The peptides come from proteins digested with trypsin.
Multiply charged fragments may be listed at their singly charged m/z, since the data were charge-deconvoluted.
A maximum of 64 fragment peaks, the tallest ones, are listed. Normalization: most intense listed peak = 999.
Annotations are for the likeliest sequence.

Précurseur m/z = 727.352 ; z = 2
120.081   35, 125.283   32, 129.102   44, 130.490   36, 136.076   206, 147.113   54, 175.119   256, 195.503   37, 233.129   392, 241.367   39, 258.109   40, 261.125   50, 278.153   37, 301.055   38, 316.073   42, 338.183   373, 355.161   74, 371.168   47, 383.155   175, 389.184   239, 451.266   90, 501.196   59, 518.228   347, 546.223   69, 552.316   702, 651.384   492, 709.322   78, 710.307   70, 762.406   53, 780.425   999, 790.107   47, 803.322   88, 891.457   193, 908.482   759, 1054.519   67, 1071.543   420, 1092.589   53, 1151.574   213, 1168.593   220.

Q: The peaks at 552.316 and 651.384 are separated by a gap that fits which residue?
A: Delta = 99.068; match: valine (V) (residue mass 99.068).

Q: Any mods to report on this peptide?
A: Yes, this peptide carries cyclisation to pyroglutamate on the N-terminus.

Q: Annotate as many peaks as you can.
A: 175.119: y1+ +R; 338.183: y2+ +Y; 451.266: y3+ +I; 552.316: y4+ +T; 651.384: y5+ +V; 780.425: y6+ +E; 908.482: y7+ +Q; 1071.543: y8+ +Y; 1168.593: y9+ +P; 383.155: b4+; 546.223: b5+ +Y; 803.322: b7+ +QE; 762.406: y6-H2O+; 891.457: y7-NH3+; 1054.519: y8-NH3+; 1151.574: y9-NH3+; 258.109: a3+; 355.161: a4+; 518.228: a5+; 233.129: int(PY-CO); 261.125: int(PY); 389.184: int(PYQ); 136.076: Y immonium

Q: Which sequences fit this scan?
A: (pyro)-QSSPYQEVTIYR 99%

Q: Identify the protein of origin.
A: Protein bark beetle isoform X1 (LOC118265475, A0A9R0EH76, Spodoptera frugiperda), residues 2365 to 2376 (shared; other genes: 2).

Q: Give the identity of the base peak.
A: mz=780.425; ion=y6+; description=the last 6 residues (EVTIYR), charge 1+